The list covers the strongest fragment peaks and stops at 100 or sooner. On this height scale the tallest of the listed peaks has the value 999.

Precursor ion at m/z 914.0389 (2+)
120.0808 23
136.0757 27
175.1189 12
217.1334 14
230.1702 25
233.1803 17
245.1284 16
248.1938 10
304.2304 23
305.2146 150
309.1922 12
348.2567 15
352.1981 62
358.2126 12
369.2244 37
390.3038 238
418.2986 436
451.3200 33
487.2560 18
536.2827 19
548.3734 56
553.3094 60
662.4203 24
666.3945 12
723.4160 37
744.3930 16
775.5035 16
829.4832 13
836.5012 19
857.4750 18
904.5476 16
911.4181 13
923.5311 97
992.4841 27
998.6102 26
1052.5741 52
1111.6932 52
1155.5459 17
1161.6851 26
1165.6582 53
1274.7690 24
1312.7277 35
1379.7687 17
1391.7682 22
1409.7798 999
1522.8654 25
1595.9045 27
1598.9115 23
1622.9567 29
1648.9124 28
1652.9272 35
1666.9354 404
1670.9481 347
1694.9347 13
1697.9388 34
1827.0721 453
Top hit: (+304.21)-IPFLESLGLPSPPR (confident)
Theoretical neutral mass: 1826.0627 Da; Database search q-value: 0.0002; Residues whose order the peaks leave open: P10-S11
What each peak is:
  120.0808 immonium F
  175.1189 y(1)
  217.1334 int PF-28
  245.1284 int PF
  305.2146 cleaved tag
  352.1981 y(3)-17
  358.2126 int PFL
  369.2244 y(3)
  390.3038 a(1)
  418.2986 b(1)
  487.2560 int PFLE
  536.2827 y(5)-17
  553.3094 y(5)
  662.4203 b(3)
  666.3945 y(6)
  723.4160 y(7)
  775.5035 b(4)
  836.5012 y(8)
  904.5476 b(5)
  923.5311 y(9)
  1052.5741 y(10)
  1161.6851 b(8)
  1165.6582 y(11)
  1274.7690 b(9)
  1312.7277 y(12)
  1391.7682 y(13)-18
  1409.7798 y(13)
  1827.0721 parent

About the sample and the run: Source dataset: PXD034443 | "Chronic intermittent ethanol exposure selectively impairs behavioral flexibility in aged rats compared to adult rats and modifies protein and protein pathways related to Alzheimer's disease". The sample was obtained from Rattus norvegicus. Recorded for this sample: material: hippocampus; time: aged (70 weeks old at start); tmt mix: ethanol gavage and water gavage rats; fraction: 1. Peptides were produced with trypsin as the protease. Spectra were acquired on Q Exactive HF.